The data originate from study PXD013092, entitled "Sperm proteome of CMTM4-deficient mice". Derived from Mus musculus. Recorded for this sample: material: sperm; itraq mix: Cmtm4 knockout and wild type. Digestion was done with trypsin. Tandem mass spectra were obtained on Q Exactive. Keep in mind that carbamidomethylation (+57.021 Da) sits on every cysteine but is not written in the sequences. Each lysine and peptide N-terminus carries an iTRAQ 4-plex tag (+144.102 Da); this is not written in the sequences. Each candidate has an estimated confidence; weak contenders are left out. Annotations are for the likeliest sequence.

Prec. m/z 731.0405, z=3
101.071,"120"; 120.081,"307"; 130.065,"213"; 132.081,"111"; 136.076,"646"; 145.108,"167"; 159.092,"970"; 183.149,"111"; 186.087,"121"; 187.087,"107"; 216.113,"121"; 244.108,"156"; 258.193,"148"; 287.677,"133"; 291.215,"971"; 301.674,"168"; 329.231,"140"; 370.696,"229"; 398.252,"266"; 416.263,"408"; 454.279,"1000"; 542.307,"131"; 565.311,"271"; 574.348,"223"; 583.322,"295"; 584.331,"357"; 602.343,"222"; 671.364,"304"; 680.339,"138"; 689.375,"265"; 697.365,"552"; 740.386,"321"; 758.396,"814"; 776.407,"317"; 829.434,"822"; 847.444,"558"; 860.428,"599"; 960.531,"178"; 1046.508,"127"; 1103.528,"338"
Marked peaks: y2 454.279, y1 291.215, imm(W) 159.092, b7-H2O 829.434, b6-H2O 758.396, imm(Y) 136.076, y5 860.428, b7 847.444, y4 697.365, b3 416.263, b4-H2O 584.331, y7 1103.528, b6 776.407, b5-H2O 671.364, y3 583.322, y3-H2O 565.311, b3-H2O 398.252, b5 689.375, a4 574.348, b4 602.343, b8 960.531, intact tag 145.108, internal-GW 244.108, b1 258.193, b2 329.231, y4-NH3 680.339, y6 1046.508, internal-QG 186.087, internal-GW-CO 216.113, imm(Q) 101.071
Likeliest peptide: LASWSSAIQGWYNEYK 0.99
Modified residues: only the fixed ones | Precursor mass error: +0.3 ppm | Explained intensity: 86% | Cleavages seen: 15 of 15 | Taxon: Mus musculus | Measured neutral mass: 2190.100 Da | Stretches of unproven order: none